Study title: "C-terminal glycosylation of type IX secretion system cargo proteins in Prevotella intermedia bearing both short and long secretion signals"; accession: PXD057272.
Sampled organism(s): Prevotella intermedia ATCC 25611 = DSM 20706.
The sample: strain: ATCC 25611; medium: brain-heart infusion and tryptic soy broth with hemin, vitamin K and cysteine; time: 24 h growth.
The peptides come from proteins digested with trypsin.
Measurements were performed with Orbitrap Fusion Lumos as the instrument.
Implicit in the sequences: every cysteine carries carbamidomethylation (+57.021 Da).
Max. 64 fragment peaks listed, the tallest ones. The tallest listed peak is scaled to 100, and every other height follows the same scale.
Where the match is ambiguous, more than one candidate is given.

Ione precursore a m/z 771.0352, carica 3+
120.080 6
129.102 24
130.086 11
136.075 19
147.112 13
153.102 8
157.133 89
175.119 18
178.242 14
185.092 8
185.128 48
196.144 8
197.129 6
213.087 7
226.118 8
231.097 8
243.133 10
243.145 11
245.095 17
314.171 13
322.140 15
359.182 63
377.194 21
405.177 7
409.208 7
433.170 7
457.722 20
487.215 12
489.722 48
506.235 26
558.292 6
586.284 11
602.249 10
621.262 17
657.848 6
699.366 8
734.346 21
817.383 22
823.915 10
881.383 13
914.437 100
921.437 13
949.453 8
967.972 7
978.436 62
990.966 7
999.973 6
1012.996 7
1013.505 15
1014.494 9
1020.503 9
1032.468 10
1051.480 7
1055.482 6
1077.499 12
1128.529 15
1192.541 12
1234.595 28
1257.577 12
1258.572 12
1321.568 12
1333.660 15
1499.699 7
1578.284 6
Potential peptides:
1. ALETGYINKEDVPM[Oxidation]LDEW[Oxidation]R - 0.90
PTMs: oxidation on M14 and oxidation on W18
Monoisotopic mass: 2310.0838 Da
Precursor error: -0.0 ppm
Explained intensity: 76%
Bond coverage: 12 of 18
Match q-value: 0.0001
Protein match: Orotate phosphoribosyltransferase (pyrE, A0A0H5B1T6)
Protein positions: 184-202
Organism: Prevotella intermedia
Precursor neutral mass: 2310.084 Da
Ions assigned: 136.075 = imm. Y, 157.133 = a2, 175.119 = y1, 185.128 = b2, 197.129 = int(VP), 213.087 = int(ET-H2O), 231.097 = int(ET), 243.133 = int(LE), 243.145 = int(NK), 245.095 = int(PM[Oxidation]), 314.171 = b3, 322.140 = int(TGY), 359.182 = y2-H2O, 377.194 = y2, 457.722 = y7-CH4SO^2+, 487.215 = int(NKED), 489.722 = y7^2+, 506.235 = y3, 602.249 = int(PM[Oxidation]LDE), 621.262 = y4, 734.346 = y5, 817.383 = y6-CH4SO, 881.383 = y6, 914.437 = y7-CH4SO, 978.436 = y7, 1013.505 = y8-CH4SO, 1055.482 = y17-NH3^2+, 1077.499 = y8, 1128.529 = y9-CH4SO, 1192.541 = y9, 1234.595 = b11, 1257.577 = y10-CH4SO, 1258.572 = y10-CH4SO isotope, 1321.568 = y10, 1333.660 = b12